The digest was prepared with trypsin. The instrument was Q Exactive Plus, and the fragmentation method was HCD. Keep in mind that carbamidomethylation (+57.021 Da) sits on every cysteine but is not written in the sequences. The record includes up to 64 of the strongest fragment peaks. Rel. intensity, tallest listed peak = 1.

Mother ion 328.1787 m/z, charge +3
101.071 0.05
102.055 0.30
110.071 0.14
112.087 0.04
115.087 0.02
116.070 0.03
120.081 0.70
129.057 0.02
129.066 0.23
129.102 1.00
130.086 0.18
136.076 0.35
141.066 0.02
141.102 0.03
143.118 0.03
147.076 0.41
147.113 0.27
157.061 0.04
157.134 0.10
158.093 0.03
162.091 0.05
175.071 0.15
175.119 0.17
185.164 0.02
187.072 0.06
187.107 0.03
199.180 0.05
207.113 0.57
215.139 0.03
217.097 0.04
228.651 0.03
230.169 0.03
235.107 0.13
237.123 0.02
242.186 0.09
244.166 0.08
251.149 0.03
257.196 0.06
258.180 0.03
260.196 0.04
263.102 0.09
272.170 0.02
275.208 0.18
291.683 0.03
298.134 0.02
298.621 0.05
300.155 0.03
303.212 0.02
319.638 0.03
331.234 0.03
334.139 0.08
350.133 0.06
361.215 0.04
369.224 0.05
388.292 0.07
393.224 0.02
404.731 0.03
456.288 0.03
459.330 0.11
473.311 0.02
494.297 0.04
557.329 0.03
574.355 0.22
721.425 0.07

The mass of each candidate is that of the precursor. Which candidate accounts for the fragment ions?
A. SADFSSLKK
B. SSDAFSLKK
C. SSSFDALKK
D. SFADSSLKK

C. b and y ions matched to peaks: 3 for A, 5 for B, 10 for C and 4 for D.

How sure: confident, 99%
Assigned peaks:
ion	m/z
y1	147.113
y2	275.208
y3	388.292
y4	459.330
y4^2	230.169
y5	574.355
y6	721.425
y6^2	361.215
y7^2	404.731
b2	175.071
y1-H2O	129.102
y1-NH3	130.086
y2-H2O	257.196
y2-NH3	258.180
y5-NH3	557.329
b2-H2O	157.061
a2	147.076
int. DAL	300.155
int. FDA	334.139
int. SFD	350.133
immonium F	120.081